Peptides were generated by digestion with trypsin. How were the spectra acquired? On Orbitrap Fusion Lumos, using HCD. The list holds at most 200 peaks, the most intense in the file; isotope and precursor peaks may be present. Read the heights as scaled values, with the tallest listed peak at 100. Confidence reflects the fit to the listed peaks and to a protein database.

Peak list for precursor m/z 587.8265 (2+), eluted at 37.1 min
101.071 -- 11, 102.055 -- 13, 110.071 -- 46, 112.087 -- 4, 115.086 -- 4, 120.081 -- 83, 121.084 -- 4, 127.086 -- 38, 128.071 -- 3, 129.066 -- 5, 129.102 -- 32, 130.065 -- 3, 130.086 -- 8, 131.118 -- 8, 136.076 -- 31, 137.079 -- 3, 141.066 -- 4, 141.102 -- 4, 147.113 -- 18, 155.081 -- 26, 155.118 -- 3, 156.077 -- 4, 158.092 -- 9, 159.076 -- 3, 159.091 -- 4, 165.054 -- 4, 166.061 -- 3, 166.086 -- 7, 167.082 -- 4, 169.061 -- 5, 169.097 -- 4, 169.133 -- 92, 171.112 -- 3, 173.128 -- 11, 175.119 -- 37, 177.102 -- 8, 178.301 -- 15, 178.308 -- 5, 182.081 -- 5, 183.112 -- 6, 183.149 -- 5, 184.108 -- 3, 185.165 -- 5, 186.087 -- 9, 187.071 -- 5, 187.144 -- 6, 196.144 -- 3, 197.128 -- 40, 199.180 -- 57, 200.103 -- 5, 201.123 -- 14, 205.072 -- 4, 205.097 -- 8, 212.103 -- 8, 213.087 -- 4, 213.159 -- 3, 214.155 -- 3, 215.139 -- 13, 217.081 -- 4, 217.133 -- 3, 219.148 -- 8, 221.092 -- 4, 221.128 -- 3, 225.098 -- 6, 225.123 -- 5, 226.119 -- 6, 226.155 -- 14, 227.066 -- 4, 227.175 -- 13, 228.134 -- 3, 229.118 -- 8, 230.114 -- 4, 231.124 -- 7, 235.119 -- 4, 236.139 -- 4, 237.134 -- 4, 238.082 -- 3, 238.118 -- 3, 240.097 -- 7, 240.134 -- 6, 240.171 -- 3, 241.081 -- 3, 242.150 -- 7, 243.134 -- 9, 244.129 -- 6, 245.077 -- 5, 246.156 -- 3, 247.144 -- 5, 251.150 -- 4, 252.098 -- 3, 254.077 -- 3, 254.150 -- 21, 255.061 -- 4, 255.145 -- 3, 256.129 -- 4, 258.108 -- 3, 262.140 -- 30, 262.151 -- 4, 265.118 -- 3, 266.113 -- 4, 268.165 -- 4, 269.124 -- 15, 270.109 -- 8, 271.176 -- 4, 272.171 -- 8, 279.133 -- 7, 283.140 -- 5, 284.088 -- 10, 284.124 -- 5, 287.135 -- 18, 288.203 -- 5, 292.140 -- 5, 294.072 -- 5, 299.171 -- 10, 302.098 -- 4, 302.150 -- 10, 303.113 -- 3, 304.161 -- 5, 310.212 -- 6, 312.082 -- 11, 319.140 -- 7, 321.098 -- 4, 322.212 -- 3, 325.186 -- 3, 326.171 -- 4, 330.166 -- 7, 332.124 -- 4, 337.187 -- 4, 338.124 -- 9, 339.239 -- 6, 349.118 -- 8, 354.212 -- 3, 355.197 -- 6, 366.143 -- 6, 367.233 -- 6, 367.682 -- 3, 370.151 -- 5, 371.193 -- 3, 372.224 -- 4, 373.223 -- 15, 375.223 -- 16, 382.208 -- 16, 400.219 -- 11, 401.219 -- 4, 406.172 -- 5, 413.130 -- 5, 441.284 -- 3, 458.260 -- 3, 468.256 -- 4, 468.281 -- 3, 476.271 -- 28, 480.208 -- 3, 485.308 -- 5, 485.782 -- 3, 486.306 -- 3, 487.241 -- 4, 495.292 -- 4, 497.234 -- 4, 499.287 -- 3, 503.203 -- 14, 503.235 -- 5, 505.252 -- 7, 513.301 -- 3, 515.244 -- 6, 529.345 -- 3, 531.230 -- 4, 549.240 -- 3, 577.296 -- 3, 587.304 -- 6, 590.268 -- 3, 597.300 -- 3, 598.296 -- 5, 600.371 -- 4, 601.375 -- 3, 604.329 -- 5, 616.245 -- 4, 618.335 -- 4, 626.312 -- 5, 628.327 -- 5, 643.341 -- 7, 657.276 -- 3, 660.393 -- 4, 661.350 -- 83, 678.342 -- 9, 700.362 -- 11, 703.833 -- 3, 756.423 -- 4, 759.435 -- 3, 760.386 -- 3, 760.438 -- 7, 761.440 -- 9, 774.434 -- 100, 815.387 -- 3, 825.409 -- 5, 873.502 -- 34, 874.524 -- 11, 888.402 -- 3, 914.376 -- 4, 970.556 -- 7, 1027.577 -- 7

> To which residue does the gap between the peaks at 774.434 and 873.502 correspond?
The peaks are 99.068 apart, matching valine (V) with residue mass 99.068.

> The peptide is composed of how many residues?
The peptide is 11 residues long.

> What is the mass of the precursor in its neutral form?
First m/z − 1.00728, then × 2: 1173.638 Da.

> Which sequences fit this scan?
FGPVIGQTLDK (99%)

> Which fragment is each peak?
Imm-Q = 101.071, Imm-F = 120.081, Imm-F M+1 = 121.084, y1-H2O = 129.102, y1-NH3 = 130.086, y1 = 147.113, a2 = 177.102, b2 = 205.097, y2-H2O = 244.129, int(GPV) = 254.150, y2 = 262.140, int(GQT-H2O) = 269.124, int(GQT) = 287.135, int(IGQ) = 299.171, b3 = 302.150, int(PVI) = 310.212, int(TLD) = 330.166, int(GPVI) = 367.233, y3 = 375.223, int(IGQT) = 400.219, int(IGQT) M+1 = 401.219, y4-H2O = 458.260, y4 = 476.271, y9(2+) = 485.782, int(PVIGQ) = 495.292, y5 = 604.329, y6-H2O = 643.341, y6 = 661.350, y7-H2O = 756.423, y7 = 774.434, y8 = 873.502, y9 = 970.556, y10 = 1027.577

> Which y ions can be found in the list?
y1, y2, y3, y4, y5, y6, y7, y8, y9 and y10.